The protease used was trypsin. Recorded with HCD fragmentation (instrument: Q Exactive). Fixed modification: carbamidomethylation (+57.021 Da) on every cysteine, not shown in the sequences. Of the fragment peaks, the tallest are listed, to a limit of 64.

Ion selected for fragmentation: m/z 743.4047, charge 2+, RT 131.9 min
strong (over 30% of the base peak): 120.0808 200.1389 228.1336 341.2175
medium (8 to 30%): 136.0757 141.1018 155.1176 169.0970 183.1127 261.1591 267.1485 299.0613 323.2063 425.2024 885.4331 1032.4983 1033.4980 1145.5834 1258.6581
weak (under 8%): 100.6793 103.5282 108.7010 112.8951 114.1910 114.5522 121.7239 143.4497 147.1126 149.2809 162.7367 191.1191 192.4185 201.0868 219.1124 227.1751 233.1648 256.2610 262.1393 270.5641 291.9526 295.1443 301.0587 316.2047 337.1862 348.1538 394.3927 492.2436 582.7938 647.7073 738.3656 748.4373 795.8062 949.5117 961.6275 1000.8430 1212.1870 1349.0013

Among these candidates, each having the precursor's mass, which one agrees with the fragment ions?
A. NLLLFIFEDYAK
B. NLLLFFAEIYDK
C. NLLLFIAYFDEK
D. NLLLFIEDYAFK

Candidate B.

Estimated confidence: 0.99
Fragment ions: y1 (147.1126) | y2 (262.1393) | y3 (425.2024) | y6 (738.3656) | y7 (885.4331) | y8 (1032.4983) | y9 (1145.5834) | y10 (1258.6581) | b2 (228.1336) | b3 (341.2175) | b6 (748.4373) | b3-H2O (323.2063) | a2 (200.1389) | int(FA-CO) (191.1191) | int(AE) (201.0868) | int(FA) (219.1124) | int(LL) (227.1751) | int(LF-CO) (233.1648) | int(LF) (261.1591) | int(FF-CO) (267.1485) | int(FF) (295.1443) | int(FAE) (348.1538) | Imm-F (120.0808) | Imm-Y (136.0757) | y8 isotope (1033.4980)